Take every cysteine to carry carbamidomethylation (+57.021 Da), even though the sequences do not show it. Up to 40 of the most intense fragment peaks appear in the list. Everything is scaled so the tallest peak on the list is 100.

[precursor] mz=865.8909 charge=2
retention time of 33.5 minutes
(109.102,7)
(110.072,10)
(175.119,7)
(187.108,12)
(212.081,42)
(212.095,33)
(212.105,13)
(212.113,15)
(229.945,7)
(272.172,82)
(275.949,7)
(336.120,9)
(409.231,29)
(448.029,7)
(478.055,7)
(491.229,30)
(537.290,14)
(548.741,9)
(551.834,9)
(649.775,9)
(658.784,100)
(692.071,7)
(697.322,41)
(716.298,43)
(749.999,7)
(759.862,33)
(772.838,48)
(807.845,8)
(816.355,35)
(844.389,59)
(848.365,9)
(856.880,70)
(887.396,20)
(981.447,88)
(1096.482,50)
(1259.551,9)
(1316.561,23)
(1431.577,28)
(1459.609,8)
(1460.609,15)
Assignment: VSIN(deam)GYDHFCQHPR
Conf.: 99%
Modified residues: deamidation on N4
Elemental formula: C75H107N23O23S
Cleavages seen: 12 of 13
Protein match: E3 ubiquitin-protein ligase RNF216 (RNF216, Q9NWF9)
Order not shown by the fragments: G5-Y6
Peak labels: 110.072 = imm(H) | 175.119 = y1 | 187.108 = b2 | 272.172 = y2 | 336.120 = N(deam)GY internal | 409.231 = y3 | 491.229 = y7²⁺ | 537.290 = y4 | 548.741 = y8²⁺ | 649.775 = y10-H2O²⁺ | 658.784 = y10²⁺ | 697.322 = y5 | 716.298 = y11²⁺ | 772.838 = y12²⁺ | 807.845 = y13-NH3²⁺ | 816.355 = y13²⁺ | 844.389 = y6 | 856.880 = parent-H2O²⁺ | 887.396 = b8 | 981.447 = y7 | 1096.482 = y8 | 1316.561 = y10 | 1431.577 = y11 | 1459.609 = b12

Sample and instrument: The sample material stems from Homo sapiens. Experimental condition: strain: U2OS; material: cells; method: Q Exactive HF; fraction: F4. Digestion of the proteins employed trypsin. Precursor fragmentation: HCD.